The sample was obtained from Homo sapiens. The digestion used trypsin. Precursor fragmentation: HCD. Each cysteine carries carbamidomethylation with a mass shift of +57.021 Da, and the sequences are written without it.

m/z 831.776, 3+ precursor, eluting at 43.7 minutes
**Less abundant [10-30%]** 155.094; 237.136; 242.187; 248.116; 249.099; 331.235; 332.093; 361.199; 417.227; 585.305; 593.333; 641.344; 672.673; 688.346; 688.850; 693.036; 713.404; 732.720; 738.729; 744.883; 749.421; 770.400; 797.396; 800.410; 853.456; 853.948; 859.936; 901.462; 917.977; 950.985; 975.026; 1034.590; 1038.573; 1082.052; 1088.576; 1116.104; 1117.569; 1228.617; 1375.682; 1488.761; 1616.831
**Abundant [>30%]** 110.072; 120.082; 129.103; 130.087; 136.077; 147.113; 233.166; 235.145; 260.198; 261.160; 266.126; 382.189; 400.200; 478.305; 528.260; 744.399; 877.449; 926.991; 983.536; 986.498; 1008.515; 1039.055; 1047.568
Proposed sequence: YVHQLFSQHYRATIGVDFALK 99%
Modifications: none; Elemental formula: C117H173N31O30; From protein: Ras-related protein Rab-32 (RAB32, Q13637); Taxon: Homo sapiens; Residues the ladder does not order: Y1-V2, S7-R11, A12-I14
Fragment assignments:
ion	m/z
imm H	110.072
imm F	120.082
y1-H2O	129.103
y1-NH3	130.087
imm Y	136.077
y1	147.113
internal LF-CO	233.166
a2	235.145
internal VH	237.136
y2-H2O	242.187
y2	260.198
internal LF	261.160
internal HQ	266.126
y3	331.235
b3-H2O	382.189
b3	400.200
y4	478.305
b4	528.260
y5	593.333
b5	641.344
y19³⁺	744.399
y7	749.421
b6-H2O	770.400
y15²⁺	853.456
b15²⁺	901.462
y16-H2O²⁺	917.977
y16²⁺	926.991
y17-NH3²⁺	975.026
y17²⁺	983.536
b17²⁺	1008.515
y10	1034.590
y18-H2O²⁺	1038.573
y18-NH3²⁺	1039.055
y18²⁺	1047.568
b18²⁺	1082.052
y19²⁺	1116.104
b19²⁺	1117.569